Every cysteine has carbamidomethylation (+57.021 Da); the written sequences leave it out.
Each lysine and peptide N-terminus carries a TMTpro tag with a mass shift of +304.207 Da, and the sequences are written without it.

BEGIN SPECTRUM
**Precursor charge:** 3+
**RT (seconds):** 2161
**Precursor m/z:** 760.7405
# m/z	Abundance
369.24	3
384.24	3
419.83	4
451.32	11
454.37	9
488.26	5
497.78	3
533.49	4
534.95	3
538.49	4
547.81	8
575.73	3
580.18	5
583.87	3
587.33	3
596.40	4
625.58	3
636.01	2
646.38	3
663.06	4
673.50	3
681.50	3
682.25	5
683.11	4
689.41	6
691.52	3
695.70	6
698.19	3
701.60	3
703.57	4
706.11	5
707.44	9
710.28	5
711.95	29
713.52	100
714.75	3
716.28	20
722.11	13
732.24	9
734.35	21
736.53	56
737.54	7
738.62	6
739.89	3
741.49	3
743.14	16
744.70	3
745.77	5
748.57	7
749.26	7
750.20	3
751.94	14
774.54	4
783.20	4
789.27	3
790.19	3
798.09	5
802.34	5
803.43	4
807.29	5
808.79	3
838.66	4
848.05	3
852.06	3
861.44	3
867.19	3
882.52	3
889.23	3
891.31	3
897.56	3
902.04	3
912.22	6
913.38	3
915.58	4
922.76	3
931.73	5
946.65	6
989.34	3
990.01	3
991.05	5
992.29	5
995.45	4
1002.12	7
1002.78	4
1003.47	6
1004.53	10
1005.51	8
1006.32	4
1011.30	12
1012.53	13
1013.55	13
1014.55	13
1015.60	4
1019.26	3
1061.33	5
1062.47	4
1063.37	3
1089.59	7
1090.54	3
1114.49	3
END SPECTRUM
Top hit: KTS(ph)SVSSISQVSPER (80%) or KTSS(ph)VSSISQVSPER (15%)
Organism: Mus musculus
Marked peaks for the leading candidate: 454.37 b3-H3PO4++, 488.26 y4, 587.33 y5, 722.11 y13++, 734.35 b9-H3PO4++, 802.34 y7, 915.58 y8, 1004.53 b14-H3PO4++, 1089.59 y10, 1090.54 y10 M+1

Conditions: Organism: Mus musculus. Urea lysis, reduction/alkylation, Lys-C/trypsin digestion, TMT16plex (heart, kidney) or TMT11plex (liver) labelling with pooled reference channel, Fe-NTA phosphopeptide enrichment; nanoLC on Orbitrap Eclipse/Lumos, SPS-MS3, FAIMS. The digestion used trypsin. Fragmentation mode: CID. Expect fragment mass errors of up to 0.5 m/z.